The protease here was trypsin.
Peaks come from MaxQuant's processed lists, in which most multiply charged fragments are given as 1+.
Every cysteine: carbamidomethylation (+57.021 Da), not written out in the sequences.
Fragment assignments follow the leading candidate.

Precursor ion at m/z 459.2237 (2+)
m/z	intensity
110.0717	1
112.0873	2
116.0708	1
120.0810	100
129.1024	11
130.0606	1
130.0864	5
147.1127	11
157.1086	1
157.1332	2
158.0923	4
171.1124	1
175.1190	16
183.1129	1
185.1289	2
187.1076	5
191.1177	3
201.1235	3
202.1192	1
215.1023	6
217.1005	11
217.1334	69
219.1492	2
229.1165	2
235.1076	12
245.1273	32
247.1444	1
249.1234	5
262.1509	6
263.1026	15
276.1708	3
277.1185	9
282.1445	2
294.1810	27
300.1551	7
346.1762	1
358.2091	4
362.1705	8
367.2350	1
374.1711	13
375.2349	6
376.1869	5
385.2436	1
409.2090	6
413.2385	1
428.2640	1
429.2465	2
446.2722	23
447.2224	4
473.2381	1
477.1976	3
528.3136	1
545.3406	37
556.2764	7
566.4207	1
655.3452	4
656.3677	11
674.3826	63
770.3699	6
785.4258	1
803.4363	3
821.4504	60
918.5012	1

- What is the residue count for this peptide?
  7 residues.

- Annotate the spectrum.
  147.1127: y(1)
294.1810: y(2)
409.2090: y(3)
556.2764: y(4)
655.3452: y(5)
770.3699: y(6)
263.1026: b(2)
362.1705: b(3)
129.1024: y(1)-H2O
130.0864: y(1)-NH3
276.1708: y(2)-H2O
235.1076: a(2)
477.1976: internal DVFD
120.0810: imm. F

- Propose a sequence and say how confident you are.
  1) FDVFDFK (confidence 0.99)

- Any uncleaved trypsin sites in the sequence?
  No missed cleavages.